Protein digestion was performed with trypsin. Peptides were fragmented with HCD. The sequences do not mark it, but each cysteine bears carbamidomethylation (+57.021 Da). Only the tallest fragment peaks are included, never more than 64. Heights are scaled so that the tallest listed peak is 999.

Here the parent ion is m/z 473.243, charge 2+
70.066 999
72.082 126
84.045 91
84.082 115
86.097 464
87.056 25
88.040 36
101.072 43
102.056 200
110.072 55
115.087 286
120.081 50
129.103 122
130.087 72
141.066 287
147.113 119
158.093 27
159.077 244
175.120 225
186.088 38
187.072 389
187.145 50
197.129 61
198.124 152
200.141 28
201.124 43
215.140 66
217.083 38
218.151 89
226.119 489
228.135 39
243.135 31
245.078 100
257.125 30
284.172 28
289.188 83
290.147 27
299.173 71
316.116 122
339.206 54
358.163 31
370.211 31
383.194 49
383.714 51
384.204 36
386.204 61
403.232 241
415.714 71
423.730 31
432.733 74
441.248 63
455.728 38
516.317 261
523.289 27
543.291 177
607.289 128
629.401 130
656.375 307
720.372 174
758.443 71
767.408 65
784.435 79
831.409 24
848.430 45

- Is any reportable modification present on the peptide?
  Yes. Modification entry: oxidation on M5.

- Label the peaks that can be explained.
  [(70.066, "Imm-P"), (84.045, "Imm-Q-NH3"), (86.097, "Imm-L/I"), (88.040, "Imm-D"), (101.072, "Imm-Q"), (158.093, "y1-NH3+"), (175.120, "y1+"), (198.124, "a2+"), (226.119, "b2+"), (290.147, "y2+"), (299.173, "int. QLG"), (339.206, "b3+"), (386.204, "y3-NH3+"), (403.232, "y3+"), (415.714, "y7-H2O++"), (441.248, "prec-CH4SO++"), (543.291, "y5-CH4SO+"), (607.289, "y5+"), (656.375, "y6-CH4SO+"), (720.372, "y6+"), (784.435, "y7-CH4SO+"), (831.409, "y7-NH3+"), (848.430, "y7+")]

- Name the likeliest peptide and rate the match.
  PQLGM(+15.99)IDR
ID confidence: high
Not ruled out: none